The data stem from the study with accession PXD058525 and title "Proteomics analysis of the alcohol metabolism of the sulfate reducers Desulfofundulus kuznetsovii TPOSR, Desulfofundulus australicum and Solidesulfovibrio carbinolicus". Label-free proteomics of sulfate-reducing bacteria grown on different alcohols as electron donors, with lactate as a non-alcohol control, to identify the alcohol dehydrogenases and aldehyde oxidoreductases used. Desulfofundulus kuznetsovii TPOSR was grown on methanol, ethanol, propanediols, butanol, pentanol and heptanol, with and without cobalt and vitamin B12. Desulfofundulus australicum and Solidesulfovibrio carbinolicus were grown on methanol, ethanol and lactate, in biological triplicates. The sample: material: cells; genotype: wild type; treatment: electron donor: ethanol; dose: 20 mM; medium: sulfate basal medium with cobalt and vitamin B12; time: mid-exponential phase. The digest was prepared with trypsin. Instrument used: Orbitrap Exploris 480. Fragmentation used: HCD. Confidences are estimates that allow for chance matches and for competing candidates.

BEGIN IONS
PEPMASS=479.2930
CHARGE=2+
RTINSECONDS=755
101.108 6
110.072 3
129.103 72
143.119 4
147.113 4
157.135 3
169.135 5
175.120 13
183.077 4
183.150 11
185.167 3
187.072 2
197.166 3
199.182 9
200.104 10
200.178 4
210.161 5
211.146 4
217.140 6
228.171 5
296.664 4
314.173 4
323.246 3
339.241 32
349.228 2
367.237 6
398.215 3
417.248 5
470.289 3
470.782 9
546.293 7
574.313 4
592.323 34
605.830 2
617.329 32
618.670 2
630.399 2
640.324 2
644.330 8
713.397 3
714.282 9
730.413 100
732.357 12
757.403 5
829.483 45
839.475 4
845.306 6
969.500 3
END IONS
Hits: {"KVLAELER": "confident"}
Molecular formula: C42H76N12O13 | Precursor mass error: +6.2 ppm | Intensity explained: 46% | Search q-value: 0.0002 | Source protein: tRNA-splicing ligase RtcB (rtcB, A0A4P6HL07) | Position in protein: 416-423 | Order not shown by the fragments: L6-E7
Peak annotations: 101.108 [a1], 175.120 [y1], 200.178 [a2], 210.161 [b2-H2O], 211.146 [b2-NH3], 228.171 [b2], 314.173 [int(LAE)], 323.246 [b3-H2O], 417.248 [y3], 470.289 [parent-H2O++], 470.782 [parent-NH3++], 546.293 [y4], 617.329 [y5], 730.413 [y6], 829.483 [y7]